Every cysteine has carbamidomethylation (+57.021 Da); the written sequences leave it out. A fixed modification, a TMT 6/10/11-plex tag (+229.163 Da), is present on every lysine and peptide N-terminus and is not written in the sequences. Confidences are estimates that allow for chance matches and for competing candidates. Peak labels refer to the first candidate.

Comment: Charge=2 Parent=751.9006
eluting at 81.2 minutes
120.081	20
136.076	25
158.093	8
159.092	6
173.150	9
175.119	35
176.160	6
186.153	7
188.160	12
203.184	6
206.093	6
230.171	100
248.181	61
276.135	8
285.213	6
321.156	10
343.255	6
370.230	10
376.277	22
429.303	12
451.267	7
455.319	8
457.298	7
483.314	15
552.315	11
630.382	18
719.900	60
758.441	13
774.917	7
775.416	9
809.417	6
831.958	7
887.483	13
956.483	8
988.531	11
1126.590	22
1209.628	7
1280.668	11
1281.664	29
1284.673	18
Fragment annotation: 120.081 imm F, 136.076 imm Y, 158.093 y1-NH3, 175.119 y1, 230.171 cleaved tag, 321.156 y2-NH3, 370.230 b2-CH4SO, 451.267 y3, 483.314 b3-CH4SO, 552.315 y4, 630.382 b4-CH4SO, 719.900 p-CH4SO 2+, 758.441 b5-CH4SO, 809.417 y6, 887.483 b6-CH4SO, 956.483 y7, 988.531 b7-CH4SO, 1126.590 y9
First choice: M[+15.9949]GIFQETLYR (prob. 99%)
PTMs: oxidation on M1
Elemental formula: C65[13C]4H108N15[15N]O19S
Mass error: +4.3 ppm
Taxon: Mus musculus

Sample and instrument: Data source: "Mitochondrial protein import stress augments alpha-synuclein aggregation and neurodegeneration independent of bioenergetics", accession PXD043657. In terms of species, the sample is from Mus musculus. Conditions of this sample: material: spinal cord, Triton X-100 insoluble fraction; extract: 0.5% Triton X-100 insoluble fraction. Digestion enzyme: trypsin. The spectra were recorded on Orbitrap Fusion Lumos.